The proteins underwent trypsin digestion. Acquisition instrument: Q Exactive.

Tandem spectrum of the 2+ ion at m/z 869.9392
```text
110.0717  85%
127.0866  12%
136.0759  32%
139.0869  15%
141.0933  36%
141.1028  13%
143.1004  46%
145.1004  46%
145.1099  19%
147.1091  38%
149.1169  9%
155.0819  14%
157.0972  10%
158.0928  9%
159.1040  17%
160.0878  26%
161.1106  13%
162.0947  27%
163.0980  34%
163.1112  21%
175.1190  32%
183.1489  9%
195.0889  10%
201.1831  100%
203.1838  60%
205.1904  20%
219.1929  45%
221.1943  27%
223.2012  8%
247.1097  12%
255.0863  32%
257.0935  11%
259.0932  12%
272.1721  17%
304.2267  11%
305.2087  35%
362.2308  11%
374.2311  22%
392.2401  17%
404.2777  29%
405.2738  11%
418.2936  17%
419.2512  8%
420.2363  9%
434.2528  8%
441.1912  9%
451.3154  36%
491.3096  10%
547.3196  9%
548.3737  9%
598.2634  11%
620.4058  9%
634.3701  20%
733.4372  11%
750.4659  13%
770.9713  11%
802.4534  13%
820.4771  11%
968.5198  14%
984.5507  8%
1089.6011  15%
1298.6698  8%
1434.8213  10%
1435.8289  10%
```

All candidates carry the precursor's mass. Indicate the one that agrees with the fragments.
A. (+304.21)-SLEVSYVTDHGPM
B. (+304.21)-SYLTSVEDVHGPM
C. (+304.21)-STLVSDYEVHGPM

(A)
b and y ions matched to peaks: 7 for A, 4 for B and 4 for C.

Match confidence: high
Explained peaks: 247.11 = y(2) +PM; 441.19 = y(4) +HG; 392.24 = b(1) +(+304.21)-S; 634.37 = b(3) +LE; 733.44 = b(4) +V; 820.48 = b(5) +S; 1298.67 = b(9); 802.45 = b(5)-18; 110.07 = imm H; 136.08 = imm Y